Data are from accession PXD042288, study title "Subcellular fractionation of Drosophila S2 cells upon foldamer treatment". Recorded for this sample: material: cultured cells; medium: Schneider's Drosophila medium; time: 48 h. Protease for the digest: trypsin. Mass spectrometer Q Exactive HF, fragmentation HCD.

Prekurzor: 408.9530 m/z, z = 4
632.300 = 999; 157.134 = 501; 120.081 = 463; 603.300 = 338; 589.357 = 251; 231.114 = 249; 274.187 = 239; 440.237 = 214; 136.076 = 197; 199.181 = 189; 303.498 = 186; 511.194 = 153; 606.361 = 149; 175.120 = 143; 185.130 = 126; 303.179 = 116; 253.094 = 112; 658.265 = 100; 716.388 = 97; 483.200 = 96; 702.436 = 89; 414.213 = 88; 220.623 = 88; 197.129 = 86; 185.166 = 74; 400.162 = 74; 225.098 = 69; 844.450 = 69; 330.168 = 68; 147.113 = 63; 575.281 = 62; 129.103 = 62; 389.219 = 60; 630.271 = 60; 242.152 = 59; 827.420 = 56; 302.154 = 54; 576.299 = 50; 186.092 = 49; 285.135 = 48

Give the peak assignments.
mz,ion
175.120,y(1)
303.179,y(2)
440.237,y(3)
220.623,y(3)^2
603.300,y(4)
302.154,y(4)^2
716.388,y(5)
844.450,y(6)
827.420,y(6)-17
414.213,y(6)-17^2
511.194,b(4)-18
658.265,b(5)-18
389.219,internal FIQ
400.162,internal FDH
120.081,imm F
136.076,imm Y

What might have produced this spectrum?
EFDHFIQIYHQR, probability 99%

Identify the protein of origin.
FI19804p1 (CG10550-RB, I0E2K0), residues 341 to 352 (not unique: other genes encoding it, 2).

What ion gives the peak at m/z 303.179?
At m/z 303.179 the ion is y(2), which denotes the last 2 residues (QR), charge 1+.

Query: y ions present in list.
y1, y2, y3, y4, y5 and y6.

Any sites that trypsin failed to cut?
Missed sites: 0.